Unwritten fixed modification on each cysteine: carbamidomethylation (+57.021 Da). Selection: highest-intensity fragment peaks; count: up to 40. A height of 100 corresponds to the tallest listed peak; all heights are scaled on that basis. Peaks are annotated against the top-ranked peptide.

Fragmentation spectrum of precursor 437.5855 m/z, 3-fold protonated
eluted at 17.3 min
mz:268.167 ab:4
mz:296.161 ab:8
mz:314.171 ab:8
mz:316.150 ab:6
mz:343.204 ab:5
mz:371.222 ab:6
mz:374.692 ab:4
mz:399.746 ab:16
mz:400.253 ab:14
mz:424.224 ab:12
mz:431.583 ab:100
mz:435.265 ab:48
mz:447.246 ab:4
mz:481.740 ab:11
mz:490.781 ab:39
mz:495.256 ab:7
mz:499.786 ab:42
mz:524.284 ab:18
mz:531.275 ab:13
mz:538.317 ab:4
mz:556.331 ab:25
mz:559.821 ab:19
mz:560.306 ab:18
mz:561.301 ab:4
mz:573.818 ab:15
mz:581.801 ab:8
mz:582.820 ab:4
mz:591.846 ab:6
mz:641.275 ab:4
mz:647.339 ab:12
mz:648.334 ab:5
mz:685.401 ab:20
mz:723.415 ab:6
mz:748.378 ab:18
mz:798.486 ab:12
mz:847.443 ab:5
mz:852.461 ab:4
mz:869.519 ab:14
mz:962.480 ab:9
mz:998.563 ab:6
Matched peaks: y4+ (400.253); y6+ (685.401); y6++ (343.204); y7+ (798.486); y7++ (399.746); y8+ (869.519); y8++ (435.265); y9+ (998.563); y9++ (499.786); y10++ (556.331); y10+++ (371.222); y11++ (591.846); b11++ (582.820); y9-H2O++ (490.781); b3-NH3+ (296.161); b4-H2O+ (424.224); b5-H2O+ (495.256); b8-H2O++ (447.246); b10-H2O++ (524.284); b11-H2O++ (573.818); prec-H2O+++ (431.583); int ALE (314.171)
Ranked matches:
1. QALEALERPGVK | 99%
Mods: none; Error: -0.6 ppm; Explained intensity: 73%; Backbone bonds with an ion: 8 of 11; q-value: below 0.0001; Protein: TPR domain protein (MXAN_1948, Q1DAY7); Taxon: Myxococcus xanthus; Neutral mass: 1309.735 Da

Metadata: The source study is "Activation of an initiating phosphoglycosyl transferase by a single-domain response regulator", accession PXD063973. The sample originates from Myxococcus xanthus DK 1622. Sample details: strain: DK1622 background; material: cells. Digest: trypsin. Mass spectrometer: Orbitrap Exploris 480. Fragmentation method: HCD.